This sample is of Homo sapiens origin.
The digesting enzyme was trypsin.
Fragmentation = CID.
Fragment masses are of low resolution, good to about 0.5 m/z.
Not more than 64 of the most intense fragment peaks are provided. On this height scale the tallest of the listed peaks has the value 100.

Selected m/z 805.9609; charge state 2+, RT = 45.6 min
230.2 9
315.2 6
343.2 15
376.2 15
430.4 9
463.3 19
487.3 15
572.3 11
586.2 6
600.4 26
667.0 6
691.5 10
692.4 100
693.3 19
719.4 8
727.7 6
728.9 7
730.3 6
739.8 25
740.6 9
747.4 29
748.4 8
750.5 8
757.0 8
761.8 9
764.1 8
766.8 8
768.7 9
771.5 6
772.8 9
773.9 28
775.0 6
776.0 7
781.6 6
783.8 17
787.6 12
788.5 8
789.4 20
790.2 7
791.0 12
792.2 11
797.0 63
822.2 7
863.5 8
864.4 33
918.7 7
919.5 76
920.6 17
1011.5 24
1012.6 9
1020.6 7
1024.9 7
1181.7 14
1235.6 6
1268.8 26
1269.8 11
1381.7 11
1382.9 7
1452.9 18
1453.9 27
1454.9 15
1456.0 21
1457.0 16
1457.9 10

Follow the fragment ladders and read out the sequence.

A precursor at m/z 805.9609 with charge 2+ means a neutral mass of 1609.907 Da.

For the y series, read from the C-terminus and start from water plus a proton (19.018):
y1 376.2: +357.2 = K(+229.16)
y2 463.3: +87.1 = S
y4 692.4: +229.1 = a gap that may be D + N, or Q + T (this step gives no order)
y6 864.4: +172.0 = a gap that may be A + T, or D + G (this step gives no order)
y7 1011.5: +147.1 = F
y9 1181.7: +170.2 = a gap that may be A + V, or G + L/I (this step gives no order)
y10 1268.8: +87.1 = S
From the end of the y ladder to the whole peptide (MH+): 342.1 = L/I with the terminal +229.16

We read the b series from the N-terminus, starting from a proton (1.007):
b1 343.2: +342.2 = L/I with the terminal +229.16
b2 430.4: +87.2 = S
b3 487.3: +56.9 = G
b4 600.4: +113.1 = L/I
b5 747.4: +147.0 = F
b7 919.5: +172.1 = a gap that may be A + T, or D + G (this step gives no order)
b8 1020.6: +101.1 = T
b10 1235.6: +215.0 = a gap that may be N + T, or Q + S (this step gives no order)
Mass difference, last b ion to MH+ minus H2O: 357.3 = K(+229.16)

Across the two ladders, b 1020.6 to the complement of y 463.3: 128.0 = Q

Together the steps give [+229.1629]-LSGLF<gap 172.1>TQSK[+229.1629], with each open stretch written as its mass. L stands for leucine or isoleucine, which have the same mass.

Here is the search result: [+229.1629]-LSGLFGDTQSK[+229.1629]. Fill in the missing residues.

GD weighs 172.048, for the gap of 172.1.
Peptide mass: 1609.908 Da (calculated).

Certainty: near certain
Peak labels: y(1) = 376.2; y(2) = 463.3; y(4) = 692.4; y(6) = 864.4; y(7) = 1011.5; y(9) = 1181.7; y(10) = 1268.8; b(1) = 343.2; b(2) = 430.4; b(3) = 487.3; b(4) = 600.4; b(5) = 747.4; b(7) = 919.5; b(8) = 1020.6; b(10) = 1235.6; y(5)-H2O = 789.4; a(1) = 315.2; a(4) = 572.3; a(5) = 719.4; p-H2O++ = 797.0; y(4) isotope = 693.3; b(5) isotope = 748.4; b(7) isotope = 920.6; y(7) isotope = 1012.6; y(10) isotope = 1269.8